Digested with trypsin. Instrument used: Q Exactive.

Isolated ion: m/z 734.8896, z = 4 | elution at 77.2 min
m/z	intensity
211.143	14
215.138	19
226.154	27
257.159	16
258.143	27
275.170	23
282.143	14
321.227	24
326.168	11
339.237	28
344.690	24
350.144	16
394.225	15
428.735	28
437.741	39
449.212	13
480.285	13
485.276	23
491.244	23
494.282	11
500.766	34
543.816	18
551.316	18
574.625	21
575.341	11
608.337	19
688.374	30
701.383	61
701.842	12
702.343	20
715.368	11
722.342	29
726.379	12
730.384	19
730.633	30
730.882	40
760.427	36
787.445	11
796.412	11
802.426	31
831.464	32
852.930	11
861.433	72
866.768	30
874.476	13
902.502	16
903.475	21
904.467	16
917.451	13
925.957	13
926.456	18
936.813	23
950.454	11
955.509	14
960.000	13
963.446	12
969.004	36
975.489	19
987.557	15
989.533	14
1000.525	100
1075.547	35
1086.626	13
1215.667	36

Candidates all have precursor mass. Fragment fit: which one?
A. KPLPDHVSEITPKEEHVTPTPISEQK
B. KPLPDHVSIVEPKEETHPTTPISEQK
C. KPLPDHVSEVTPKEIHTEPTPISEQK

Choice B (KPLPDHVSIVEPKEETHPTTPISEQK).

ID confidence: secure
Fragment annotation:
mz,ion
211.143,int(PL)
226.154,b2
257.159,y2-18
258.143,y2-17
275.170,y2
321.227,b3-18
326.168,int(LPD)
339.237,b3
344.690,b6(2+)
350.144,int(PDH)
394.225,b7(2+)
428.735,b8-18(2+)
437.741,b8(2+)
449.212,int(PDHV)
485.276,b9-18(2+)
491.244,y4
494.282,b9(2+)
500.766,y9(2+)
543.816,b10(2+)
551.316,b5
574.625,y15(3+)
608.337,b11(2+)
688.374,b6
701.383,y6
722.342,int(PKEETH)
730.384,parent-18(4+)
730.633,parent-17(4+)
730.882,parent-17(4+) iso1
787.445,b7
802.426,y7
861.433,y15(2+)
866.768,y23(3+)
874.476,b8
903.475,y8
904.467,y24(3+)
917.451,y16-17(2+)
925.957,y16(2+)
926.456,y16(2+) iso1
936.813,y25(3+)
960.000,b17-18(2+)
969.004,b17(2+)
975.489,y17(2+)
987.557,b9
1000.525,y9
1075.547,y19(2+)
1086.626,b10
1215.667,b11